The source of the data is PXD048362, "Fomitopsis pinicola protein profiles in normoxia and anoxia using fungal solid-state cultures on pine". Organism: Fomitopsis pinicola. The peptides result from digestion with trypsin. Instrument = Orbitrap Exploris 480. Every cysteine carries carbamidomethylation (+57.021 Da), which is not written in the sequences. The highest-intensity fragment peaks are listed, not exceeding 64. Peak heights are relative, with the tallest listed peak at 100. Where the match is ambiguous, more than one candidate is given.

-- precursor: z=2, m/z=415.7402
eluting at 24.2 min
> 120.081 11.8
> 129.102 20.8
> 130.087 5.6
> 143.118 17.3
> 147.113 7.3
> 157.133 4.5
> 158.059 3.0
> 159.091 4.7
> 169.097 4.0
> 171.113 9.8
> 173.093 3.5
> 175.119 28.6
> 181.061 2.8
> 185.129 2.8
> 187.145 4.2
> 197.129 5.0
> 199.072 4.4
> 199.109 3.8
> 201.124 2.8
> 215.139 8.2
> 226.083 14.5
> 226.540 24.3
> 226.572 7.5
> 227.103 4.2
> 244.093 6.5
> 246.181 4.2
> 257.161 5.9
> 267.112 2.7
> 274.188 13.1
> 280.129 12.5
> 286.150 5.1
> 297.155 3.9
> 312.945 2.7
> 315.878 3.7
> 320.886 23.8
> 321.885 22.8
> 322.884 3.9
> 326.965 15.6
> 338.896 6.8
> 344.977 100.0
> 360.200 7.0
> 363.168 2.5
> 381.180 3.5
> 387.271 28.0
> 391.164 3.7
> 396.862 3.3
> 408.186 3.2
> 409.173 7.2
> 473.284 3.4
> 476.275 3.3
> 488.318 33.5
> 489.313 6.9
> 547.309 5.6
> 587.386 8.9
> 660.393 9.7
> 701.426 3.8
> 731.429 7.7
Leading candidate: ENVTLVR
Chance of being right: 0.99
Modified residues: none
Elemental formula: C35H63N11O12
Calculated monoisotopic mass: 829.4658 Da
Precursor mass error: +0.1 ppm
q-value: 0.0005
Observed mass: 829.466 Da
Residues whose order the peaks leave open: none
Matched peaks:
y1: 175.119
b2-H2O: 226.083
b2: 244.093
y2-NH3: 257.161
y2: 274.188
y3: 387.271
y4: 488.318
y5: 587.386
y6: 701.426